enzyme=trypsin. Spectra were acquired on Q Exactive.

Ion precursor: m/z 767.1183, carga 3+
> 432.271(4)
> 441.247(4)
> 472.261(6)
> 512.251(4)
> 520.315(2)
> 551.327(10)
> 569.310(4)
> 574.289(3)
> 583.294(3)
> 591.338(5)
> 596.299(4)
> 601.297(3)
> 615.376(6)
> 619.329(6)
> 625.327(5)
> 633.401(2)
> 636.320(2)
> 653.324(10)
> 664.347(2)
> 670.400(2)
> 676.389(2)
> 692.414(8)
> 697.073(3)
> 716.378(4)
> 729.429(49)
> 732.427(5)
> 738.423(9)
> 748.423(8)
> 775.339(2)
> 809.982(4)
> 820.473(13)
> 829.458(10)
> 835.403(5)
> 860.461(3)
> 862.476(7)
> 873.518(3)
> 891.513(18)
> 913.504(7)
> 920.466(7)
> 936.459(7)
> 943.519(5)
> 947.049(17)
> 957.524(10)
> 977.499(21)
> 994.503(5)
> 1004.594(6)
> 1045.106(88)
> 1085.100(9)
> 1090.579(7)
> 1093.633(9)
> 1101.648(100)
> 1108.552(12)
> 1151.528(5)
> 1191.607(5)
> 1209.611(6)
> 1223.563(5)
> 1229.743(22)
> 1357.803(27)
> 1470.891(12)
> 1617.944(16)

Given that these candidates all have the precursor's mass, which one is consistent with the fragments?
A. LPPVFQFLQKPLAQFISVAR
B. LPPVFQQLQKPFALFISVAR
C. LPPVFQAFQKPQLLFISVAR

Final answer: A, LPPVFQFLQKPLAQFISVAR. Tally of matched b and y ions: 16 for A, 6 for B and 6 for C.

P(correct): 99%
Fragment matches: 472.261 [internal PVFQ] | 551.327 [y10^2] | 569.310 [internal PPVFQ] | 591.338 [b10-NH3^2] | 615.376 [y11^2] | 619.329 [internal PVFQF] | 670.400 [y12-H2O^2] | 692.414 [y6] | 697.073 [y18^3] | 716.378 [internal PPVFQF] | 729.429 [y19^3] | 820.473 [y7] | 829.458 [b7] | 873.518 [y15^2] | 891.513 [y8] | 947.049 [y16^2] | 1004.594 [y9] | 1045.106 [y18^2] | 1093.633 [y19^2] | 1101.648 [y10] | 1229.743 [y11] | 1357.803 [y12] | 1470.891 [y13] | 1617.944 [y14]